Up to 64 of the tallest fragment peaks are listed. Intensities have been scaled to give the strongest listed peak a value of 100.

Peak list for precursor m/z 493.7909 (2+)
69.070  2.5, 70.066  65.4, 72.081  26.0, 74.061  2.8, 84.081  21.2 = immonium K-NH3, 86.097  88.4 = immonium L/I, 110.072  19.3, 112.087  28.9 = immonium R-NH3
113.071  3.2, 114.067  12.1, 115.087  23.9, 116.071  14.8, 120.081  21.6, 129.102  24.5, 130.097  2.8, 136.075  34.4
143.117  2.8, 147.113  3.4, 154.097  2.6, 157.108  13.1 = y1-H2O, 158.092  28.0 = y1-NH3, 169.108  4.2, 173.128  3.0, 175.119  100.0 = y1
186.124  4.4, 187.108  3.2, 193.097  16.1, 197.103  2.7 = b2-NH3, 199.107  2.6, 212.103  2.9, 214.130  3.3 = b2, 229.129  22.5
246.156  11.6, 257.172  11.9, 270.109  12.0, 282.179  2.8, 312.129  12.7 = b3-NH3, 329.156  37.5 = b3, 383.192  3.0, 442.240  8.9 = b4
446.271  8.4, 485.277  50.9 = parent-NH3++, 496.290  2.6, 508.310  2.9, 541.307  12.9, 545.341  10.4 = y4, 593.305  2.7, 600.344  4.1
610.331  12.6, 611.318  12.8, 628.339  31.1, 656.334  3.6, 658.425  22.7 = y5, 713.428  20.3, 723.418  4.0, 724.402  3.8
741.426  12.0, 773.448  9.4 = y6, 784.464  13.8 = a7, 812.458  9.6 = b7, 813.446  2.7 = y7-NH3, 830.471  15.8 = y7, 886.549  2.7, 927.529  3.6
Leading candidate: RGDLLEKR
Reliability: 99%
Mods: none
Formula: C41H75N15O13
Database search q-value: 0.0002
Residues whose order the peaks leave open: L5-K7

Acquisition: Sample organism: Hyphomicrobium sp. MC8b. Digest: trypsin. MS/MS acquired on Q Exactive HF.